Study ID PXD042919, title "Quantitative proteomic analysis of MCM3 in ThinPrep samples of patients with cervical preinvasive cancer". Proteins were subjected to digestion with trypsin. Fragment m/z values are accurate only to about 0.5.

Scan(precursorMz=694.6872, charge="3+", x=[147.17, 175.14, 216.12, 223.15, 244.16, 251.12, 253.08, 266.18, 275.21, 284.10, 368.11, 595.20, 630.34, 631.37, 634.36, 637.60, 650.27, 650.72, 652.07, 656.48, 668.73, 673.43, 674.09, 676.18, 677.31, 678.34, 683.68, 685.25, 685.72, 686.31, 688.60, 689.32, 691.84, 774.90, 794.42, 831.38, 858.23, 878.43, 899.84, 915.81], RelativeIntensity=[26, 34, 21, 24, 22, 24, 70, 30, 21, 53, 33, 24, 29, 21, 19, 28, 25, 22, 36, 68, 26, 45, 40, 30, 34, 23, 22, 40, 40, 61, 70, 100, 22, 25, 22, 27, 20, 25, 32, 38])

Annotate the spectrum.
147.17 -> y1 +K, 284.10 -> y2 +H, 686.31 -> y11^2, 794.42 -> y13^2 +SK, 858.23 -> y14^2 +K, 915.81 -> y15^2 +D, 656.48 -> y16^3 +H, 253.08 -> b2 +DH, 368.11 -> b3 +D, 595.20 -> b10^2, 668.73 -> b11^2 +M(ox), 774.90 -> b13^2 +IV, 831.38 -> b14^2 +I, 899.84 -> b15^2 +H, 266.18 -> y2-H2O, 688.60 -> precursor-H2O^3

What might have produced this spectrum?
DHDKSKGHFHM(ox)IVIHHK - almost certain, 99%